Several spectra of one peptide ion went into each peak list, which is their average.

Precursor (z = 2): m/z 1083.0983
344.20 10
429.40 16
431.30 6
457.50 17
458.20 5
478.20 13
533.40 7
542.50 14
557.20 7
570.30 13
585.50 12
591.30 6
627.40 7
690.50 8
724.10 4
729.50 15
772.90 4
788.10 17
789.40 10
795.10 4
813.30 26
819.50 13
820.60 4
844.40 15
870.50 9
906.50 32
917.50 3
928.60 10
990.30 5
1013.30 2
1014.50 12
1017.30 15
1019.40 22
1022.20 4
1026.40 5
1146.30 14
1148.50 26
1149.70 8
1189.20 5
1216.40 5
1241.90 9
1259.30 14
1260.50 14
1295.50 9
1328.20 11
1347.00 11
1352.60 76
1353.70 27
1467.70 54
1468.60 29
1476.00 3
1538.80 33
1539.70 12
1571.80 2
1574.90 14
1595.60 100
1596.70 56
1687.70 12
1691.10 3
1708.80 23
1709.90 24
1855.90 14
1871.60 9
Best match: LPVFIGADGFELSEVIAIFK
Conf.: almost certain, 99%
Formula: C105H161N21O28
Matched intensity: 75%
Protein match: Putative glutathione S-transferase C460.02c (SPBC460.02c, B5BP46)
Location: 52-71
Organism: Schizosaccharomyces pombe
Fragment annotation:
344.20 10 none
429.40 16 none
431.30 6 none
457.50 17 none
458.20 5 none
478.20 13 y4
533.40 7 none
542.50 14 none
557.20 7 none
570.30 13 b5
585.50 12 none
591.30 6 y5
627.40 7 b6
690.50 8 y6
724.10 4 none
729.50 15 none
772.90 4 none
788.10 17 none
789.40 10 y15-H2O²⁺
795.10 4 b8-H2O
813.30 26 b8
819.50 13 y7
820.60 4 y7+i
844.40 15 none
870.50 9 b9
906.50 32 y8
917.50 3 none
928.60 10 y17²⁺
990.30 5 none
1013.30 2 none
1014.50 12 none
1017.30 15 b10
1019.40 22 y9
1022.20 4 none
1026.40 5 y19²⁺
1146.30 14 b11
1148.50 26 y10
1149.70 8 y10+i
1189.20 5 none
1216.40 5 none
1241.90 9 none
1259.30 14 b12
1260.50 14 none
1295.50 9 y11
1328.20 11 none
1347.00 11 none
1352.60 76 y12
1353.70 27 y12+i
1467.70 54 y13
1468.60 29 y13+i
1476.00 3 none
1538.80 33 y14
1539.70 12 y14+i
1571.80 2 none
1574.90 14 b15
1595.60 100 y15
1596.70 56 y15+i
1687.70 12 b16
1691.10 3 none
1708.80 23 y16
1709.90 24 y16+i
1855.90 14 y17
1871.60 9 none

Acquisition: The sample is from Schizosaccharomyces pombe. Precursor fragmentation: CID. Fragments were measured at unit resolution, so match them within 0.5 m/z.